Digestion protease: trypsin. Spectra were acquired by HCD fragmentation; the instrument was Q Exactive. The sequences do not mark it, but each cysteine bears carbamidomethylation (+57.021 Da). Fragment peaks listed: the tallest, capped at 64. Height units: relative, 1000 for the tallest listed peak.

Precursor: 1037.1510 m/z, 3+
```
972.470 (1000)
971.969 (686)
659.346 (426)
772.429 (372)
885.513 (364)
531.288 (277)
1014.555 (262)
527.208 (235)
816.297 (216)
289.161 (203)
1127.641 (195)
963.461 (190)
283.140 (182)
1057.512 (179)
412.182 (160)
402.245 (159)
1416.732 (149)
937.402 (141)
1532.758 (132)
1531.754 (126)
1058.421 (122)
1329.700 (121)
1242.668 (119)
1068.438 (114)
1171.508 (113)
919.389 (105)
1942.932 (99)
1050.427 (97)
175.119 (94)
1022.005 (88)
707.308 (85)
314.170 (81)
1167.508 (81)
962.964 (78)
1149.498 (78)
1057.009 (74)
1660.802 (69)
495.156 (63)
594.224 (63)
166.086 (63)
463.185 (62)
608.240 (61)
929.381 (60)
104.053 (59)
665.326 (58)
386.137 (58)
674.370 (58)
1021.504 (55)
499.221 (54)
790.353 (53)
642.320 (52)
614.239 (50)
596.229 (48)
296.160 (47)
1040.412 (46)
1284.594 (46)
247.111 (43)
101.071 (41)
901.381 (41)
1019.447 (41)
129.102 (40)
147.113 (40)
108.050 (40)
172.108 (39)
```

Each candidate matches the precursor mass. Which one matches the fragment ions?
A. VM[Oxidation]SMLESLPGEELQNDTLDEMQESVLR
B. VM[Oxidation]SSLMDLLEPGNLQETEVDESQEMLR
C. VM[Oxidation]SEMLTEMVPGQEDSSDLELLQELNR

C, which is VM[Oxidation]SEMLTEMVPGQEDSSDLELLQELNR. Matched b and y ions: 3 for A, 2 for B and 24 for C.

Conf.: 98%
Labelled peaks:
101.071 Q immonium
104.053 M immonium
175.119 y1
247.111 b2
283.140 internal PGQ
289.161 y2
402.245 y3
412.182 internal PGQE
463.185 b4
495.156 internal M[Oxidation]SEM
527.208 internal PGQED
531.288 y4
594.224 b5
614.239 internal PGQEDS
642.320 y5-NH3
659.346 y5
707.308 b6
772.429 y6
790.353 b7-H2O
885.513 y7
919.389 b8-H2O
937.402 b8
962.964 y17-H2O 2+
963.461 y17-NH3 2+
971.969 y17 2+
972.470 y17 2+ iso1
1014.555 y8
1021.504 y18 2+
1022.005 y18 2+ iso1
1050.427 b9-H2O
1068.438 b9
1127.641 y9
1149.498 b10-H2O
1167.508 b10
1242.668 y10
1329.700 y11
1416.732 y12
1531.754 y13
1532.758 y13 iso1
1660.802 y14
1942.932 y17